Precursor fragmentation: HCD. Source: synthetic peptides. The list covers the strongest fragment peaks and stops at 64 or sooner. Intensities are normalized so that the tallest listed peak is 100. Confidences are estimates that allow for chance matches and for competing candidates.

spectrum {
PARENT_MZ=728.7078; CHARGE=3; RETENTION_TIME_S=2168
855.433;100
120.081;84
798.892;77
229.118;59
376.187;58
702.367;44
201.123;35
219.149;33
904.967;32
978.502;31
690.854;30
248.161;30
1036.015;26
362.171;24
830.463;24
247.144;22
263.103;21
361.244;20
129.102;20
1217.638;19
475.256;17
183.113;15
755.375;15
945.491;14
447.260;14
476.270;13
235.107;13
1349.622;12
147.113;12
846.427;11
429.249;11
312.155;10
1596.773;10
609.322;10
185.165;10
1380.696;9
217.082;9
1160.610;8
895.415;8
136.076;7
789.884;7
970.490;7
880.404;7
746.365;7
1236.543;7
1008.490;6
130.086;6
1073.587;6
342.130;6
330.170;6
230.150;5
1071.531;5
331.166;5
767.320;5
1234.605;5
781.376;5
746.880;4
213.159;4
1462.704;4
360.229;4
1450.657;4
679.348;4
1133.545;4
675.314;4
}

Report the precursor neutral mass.
(m/z − 1.00728) × 3 = 2183.102 Da.

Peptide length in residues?
19 residues.

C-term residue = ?
Lysine, i.e. K.

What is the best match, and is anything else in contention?
IDFVISEYGSKDKPEDITK
Assignment confidence: 99%

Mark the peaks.
y(1) at 147.113, y(2) at 248.161, y(3) at 361.244, y(4) at 476.270, y(6) at 702.367, y(7) at 830.463, y(8) at 945.491, y(9) at 1073.587, y(10) at 1160.610, y(11) at 1217.638, y(11)++ at 609.322, y(12) at 1380.696, y(12)++ at 690.854, y(13)++ at 755.375, y(14) at 1596.773, y(14)++ at 798.892, y(15)++ at 855.433, y(16)++ at 904.967, y(17)++ at 978.502, y(18)++ at 1036.015, b(2) at 229.118, b(3) at 376.187, b(4) at 475.256, y(1)-H2O at 129.102, y(1)-NH3 at 130.086, y(2)-H2O at 230.150, y(13)-H2O++ at 746.365, y(14)-H2O++ at 789.884, a(2) at 201.123, a(4) at 447.260, internal VI-CO at 185.165, internal VI at 213.159, internal SE at 217.082, internal FV-CO at 219.149, internal DF-CO at 235.107, internal FV at 247.144, internal DF at 263.103, internal PED at 342.130, internal FVI at 360.229, internal DFV at 362.171, immonium F at 120.081, immonium Y at 136.076